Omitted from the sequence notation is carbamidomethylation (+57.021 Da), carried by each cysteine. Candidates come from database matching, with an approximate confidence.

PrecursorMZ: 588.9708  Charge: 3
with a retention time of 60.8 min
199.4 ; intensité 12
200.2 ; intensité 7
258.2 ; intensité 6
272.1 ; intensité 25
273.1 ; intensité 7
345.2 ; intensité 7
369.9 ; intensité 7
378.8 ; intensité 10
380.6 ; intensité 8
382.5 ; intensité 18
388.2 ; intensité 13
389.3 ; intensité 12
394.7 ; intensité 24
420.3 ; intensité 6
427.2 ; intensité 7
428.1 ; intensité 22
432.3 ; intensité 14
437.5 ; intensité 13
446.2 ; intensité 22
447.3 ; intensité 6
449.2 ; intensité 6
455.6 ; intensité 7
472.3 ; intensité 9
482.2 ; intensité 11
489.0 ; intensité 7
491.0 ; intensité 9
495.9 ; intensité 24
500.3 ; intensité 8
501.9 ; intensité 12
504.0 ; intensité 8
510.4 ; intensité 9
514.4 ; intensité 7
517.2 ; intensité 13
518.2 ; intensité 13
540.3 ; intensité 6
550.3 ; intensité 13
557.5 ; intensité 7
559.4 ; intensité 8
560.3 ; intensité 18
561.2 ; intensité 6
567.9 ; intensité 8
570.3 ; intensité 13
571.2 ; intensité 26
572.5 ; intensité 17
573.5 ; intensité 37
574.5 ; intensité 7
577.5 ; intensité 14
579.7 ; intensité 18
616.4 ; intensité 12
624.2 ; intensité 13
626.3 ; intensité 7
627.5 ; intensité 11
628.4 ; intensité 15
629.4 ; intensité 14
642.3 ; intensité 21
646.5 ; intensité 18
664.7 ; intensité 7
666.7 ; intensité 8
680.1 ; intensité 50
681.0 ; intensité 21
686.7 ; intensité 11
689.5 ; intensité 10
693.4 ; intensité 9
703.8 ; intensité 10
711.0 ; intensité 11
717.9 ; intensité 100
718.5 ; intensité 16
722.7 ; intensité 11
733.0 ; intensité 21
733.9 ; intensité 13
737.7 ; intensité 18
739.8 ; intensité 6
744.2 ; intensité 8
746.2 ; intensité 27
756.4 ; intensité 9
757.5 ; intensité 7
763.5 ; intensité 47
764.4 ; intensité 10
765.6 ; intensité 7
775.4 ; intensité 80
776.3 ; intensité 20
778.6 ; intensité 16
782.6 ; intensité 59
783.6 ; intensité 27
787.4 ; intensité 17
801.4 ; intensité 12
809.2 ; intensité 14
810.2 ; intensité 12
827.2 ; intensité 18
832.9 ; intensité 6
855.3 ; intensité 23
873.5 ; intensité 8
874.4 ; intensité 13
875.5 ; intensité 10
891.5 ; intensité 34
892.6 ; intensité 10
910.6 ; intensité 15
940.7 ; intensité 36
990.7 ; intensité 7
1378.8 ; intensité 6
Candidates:
  YANTLSQLVEEEIQK, 90%
Mods: none
Chemical formula: C77H125N19O28
Precursor error: -2.0 ppm
Cleavages seen: 7 of 14
Taxon: Trypanosoma brucei
Neutral mass: 1763.891 Da
Order not fixed by the main ion series: Y1-Q7, Q14-K15
Identified fragments:
775.4	y_6
891.5	b_8
746.2	b_13++
495.9	b_9++
446.2	b_8++
776.3	y_6 13C
646.5	y_5
560.3	b_10++
778.6	b_7
628.4	y_5-H2O
432.3	b_4-H2O
388.2	y_3
874.4	y_7
517.2	y_4
892.6	b_8 13C
689.5	b_12++
873.5	b_8-H2O
500.3	y_4-NH3
990.7	b_9
258.2	y_2-NH3

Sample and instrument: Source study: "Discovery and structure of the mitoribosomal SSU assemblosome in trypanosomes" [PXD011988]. The sample was prepared from Trypanosoma brucei brucei TREU927. Conditions of this sample: strain: TREU927; material: affinity-purified mitoribosomal small subunit assembly intermediate. Cleaved with trypsin. MS used: LTQ Orbitrap Elite. Fragment m/z values are accurate only to about 0.5.